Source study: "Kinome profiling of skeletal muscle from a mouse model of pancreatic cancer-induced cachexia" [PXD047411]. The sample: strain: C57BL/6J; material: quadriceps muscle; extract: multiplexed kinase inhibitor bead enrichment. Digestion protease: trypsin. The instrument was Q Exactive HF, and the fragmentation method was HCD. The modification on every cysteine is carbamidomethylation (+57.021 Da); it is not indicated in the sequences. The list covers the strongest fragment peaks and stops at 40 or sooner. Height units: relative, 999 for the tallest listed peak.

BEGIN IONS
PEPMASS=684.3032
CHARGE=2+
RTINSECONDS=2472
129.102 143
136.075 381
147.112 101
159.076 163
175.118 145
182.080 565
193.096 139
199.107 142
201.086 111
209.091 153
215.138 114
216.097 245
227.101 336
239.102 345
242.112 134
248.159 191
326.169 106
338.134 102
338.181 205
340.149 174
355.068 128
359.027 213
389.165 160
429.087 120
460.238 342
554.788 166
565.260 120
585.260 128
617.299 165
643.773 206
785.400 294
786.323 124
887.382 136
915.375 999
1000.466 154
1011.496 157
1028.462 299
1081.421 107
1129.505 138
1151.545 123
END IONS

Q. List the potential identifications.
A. RPTDDGGSEITGY (0.99)

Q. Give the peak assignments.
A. {"182.080": "y(1)", "239.102": "y(2)", "340.149": "y(3)", "585.260": "b(5)", "915.375": "b(9)", "1028.462": "b(10)", "1129.505": "b(11)", "565.260": "b(11)^2+", "338.181": "b(3)-NH3", "887.382": "a(9)", "1000.466": "a(10)", "159.076": "internal-TG", "199.107": "internal-PT", "215.138": "internal-IT", "136.075": "imm Y"}

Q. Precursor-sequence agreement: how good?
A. The expected m/z is 684.3073, making the error -6.0 ppm.

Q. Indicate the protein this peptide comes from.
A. Titin (Ttn, A2ASS6), residues 22383 to 22395.